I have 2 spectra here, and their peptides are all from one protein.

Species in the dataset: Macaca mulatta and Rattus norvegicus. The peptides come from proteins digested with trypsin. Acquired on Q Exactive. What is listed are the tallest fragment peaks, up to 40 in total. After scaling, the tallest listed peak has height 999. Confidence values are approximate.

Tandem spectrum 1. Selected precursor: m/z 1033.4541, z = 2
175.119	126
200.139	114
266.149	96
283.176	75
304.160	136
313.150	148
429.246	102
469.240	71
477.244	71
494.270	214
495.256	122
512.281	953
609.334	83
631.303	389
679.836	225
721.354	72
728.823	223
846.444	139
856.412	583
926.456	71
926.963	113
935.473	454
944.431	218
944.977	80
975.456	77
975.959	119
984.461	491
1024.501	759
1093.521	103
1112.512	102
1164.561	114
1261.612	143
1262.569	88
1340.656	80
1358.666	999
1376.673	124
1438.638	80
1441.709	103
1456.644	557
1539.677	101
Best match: AKTQT(ph)PPAS(ph)PAPQPTEER (confidence 98%)
Peaks accounted for: 175.119 y1+, 200.139 b2+, 266.149 internal PPA, 283.176 b3-H2O+, 304.160 y2+, 429.246 b4+, 512.281 b5-H3PO4+, 609.334 b6-H3PO4+, 631.303 y5+, 679.836 y13-H3PO4++, 728.823 y13++, 856.412 y7+, 984.461 precursor-H3PO4++, 1024.501 y9+, 1093.521 y10-H3PO4+, 1112.512 b11-H3PO4+, 1164.561 y11-H3PO4+, 1261.612 y12-H3PO4+, 1358.666 y13-H3PO4+, 1438.638 y13-H2O+, 1456.644 y13+, 1539.677 y14-H3PO4+

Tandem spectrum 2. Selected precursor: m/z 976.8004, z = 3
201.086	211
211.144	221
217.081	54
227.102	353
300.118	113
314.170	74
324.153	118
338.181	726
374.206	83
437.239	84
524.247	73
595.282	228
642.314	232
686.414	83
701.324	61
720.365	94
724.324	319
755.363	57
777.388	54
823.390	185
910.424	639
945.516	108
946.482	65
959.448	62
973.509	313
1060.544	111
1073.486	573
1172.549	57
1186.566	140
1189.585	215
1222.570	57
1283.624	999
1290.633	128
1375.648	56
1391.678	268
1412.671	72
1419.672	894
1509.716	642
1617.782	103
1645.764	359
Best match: AELSYRGPVSETEPEPLYSVEAADYR (confidence 99%)
Peaks accounted for: 201.086 b2+, 211.144 internal PL, 217.081 internal SE, 227.102 internal EP, 314.170 b3+, 324.153 internal PEP, 338.181 y2+, 374.206 internal PLY, 437.239 internal PEPL, 524.247 y4+, 595.282 y5+, 642.314 y11++, 720.365 b6+, 724.324 y6+, 755.363 y13++, 777.388 b7+, 823.390 y7+, 910.424 y8+, 945.516 a9+, 973.509 b9+, 1060.544 b10+, 1073.486 y9+, 1172.549 b11-NH3+, 1186.566 y10+, 1189.585 b11+, 1283.624 y11+, 1290.633 b12+, 1391.678 a13+, 1412.671 y12+, 1419.672 b13+, 1509.716 y13+, 1617.782 a15+, 1645.764 b15+

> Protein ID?
Src substrate cortactin (CTTN, A0A1D5RDP4, Macaca mulatta).

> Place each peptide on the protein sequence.
AKTQTPPASPAPQPTEER (413-430), AELSYRGPVSETEPEPLYSVEAADYR (445-470).

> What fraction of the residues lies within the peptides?
8% of the protein: 44 of 566 residues.